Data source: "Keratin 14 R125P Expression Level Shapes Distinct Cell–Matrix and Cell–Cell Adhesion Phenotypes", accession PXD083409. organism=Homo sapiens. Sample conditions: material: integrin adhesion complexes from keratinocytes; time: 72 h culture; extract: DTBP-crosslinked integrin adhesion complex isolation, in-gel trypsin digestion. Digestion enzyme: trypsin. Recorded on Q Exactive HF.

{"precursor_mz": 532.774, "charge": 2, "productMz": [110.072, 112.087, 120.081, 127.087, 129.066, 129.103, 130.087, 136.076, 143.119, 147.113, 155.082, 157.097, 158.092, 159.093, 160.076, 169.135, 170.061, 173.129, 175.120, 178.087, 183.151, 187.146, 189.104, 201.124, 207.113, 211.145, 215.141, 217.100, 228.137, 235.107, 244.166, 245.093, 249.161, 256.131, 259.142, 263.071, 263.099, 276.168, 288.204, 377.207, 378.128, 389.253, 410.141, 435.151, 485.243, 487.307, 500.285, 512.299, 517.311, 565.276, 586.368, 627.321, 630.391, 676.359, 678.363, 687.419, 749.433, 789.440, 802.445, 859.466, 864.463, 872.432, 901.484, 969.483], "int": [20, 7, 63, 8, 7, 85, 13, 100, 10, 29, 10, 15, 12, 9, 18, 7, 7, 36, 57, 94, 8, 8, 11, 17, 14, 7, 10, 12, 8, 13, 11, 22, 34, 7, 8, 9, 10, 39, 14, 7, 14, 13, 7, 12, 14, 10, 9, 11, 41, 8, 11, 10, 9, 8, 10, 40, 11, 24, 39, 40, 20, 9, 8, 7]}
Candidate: [+42.0106]-YGDGIQLTR
Probability: 0.90
Molecular formula: C46H73N13O16; Calculated mass: 1063.5298 Da; Explained intensity: 46%; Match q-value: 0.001; Species: Homo sapiens; Stretches of unproven order: none
Fragment ions: y1 175.120, y2 276.168, y3 389.253, y4 517.311, y5 630.391, y6 687.419, y7 802.445, y8 859.466, b3 378.128, b4 435.151, y1-NH3 158.092, y2-NH3 259.142, y4-NH3 500.285, b2-H2O 245.093, a1 178.087, a2 235.107, LT-CO internal 187.146, LT internal 215.141, R-NH3 immonium 112.087, Y immonium 136.076